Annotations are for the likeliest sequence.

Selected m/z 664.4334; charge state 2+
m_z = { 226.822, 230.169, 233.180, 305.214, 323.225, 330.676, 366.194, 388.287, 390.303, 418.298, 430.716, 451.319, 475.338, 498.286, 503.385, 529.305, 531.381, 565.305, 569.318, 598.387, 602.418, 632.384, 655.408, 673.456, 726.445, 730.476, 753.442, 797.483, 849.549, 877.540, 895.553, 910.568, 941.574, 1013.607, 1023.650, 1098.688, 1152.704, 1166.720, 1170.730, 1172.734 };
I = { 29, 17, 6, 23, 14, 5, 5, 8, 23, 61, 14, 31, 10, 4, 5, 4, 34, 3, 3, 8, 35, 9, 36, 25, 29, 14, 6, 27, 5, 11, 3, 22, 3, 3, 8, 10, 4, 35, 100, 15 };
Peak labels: 451.32 is y_1 +K[+304.2071]; 598.39 is y_2 +F; 655.41 is y_3 +G; 726.45 is y_4 +A; 797.48 is y_5 +A; 910.57 is y_6 +L; 418.30 is b_1 +[+304.2071]-L; 531.38 is b_2 +L; 602.42 is b_3 +A; 673.46 is b_4 +A; 730.48 is b_5 +G; 877.54 is b_6 +F; 390.30 is a_1; 503.39 is a_2; 849.55 is a_6; 305.21 is cleaved tag
Putative peptide: [+304.2071]-LLAAGFK[+304.2071]
Confidence: 0.99
Calculated mass: 1326.8521 Da
Error: +0.1 ppm
Backbone bonds with an ion: 6 of 6
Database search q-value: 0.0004
Protein's organism: Bdellovibrio bacteriovorus
Order not shown by the fragments: none

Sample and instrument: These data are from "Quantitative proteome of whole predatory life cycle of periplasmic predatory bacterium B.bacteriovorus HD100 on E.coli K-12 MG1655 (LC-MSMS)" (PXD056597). The sample comes from Bdellovibrio bacteriovorus HD100. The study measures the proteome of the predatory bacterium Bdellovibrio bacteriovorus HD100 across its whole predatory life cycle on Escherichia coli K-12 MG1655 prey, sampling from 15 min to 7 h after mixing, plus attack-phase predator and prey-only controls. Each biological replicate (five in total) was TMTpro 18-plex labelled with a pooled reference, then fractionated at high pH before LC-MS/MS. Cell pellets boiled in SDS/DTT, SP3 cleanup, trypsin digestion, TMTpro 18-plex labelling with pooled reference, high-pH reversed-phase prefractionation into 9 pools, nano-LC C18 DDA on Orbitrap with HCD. Conditions of this sample: strain: HD100 and K-12 MG1655; material: cell pellet; genotype: wild type; medium: Ca/HEPES buffer. The protease here was trypsin. Measurements were performed with Orbitrap Fusion Lumos as the instrument.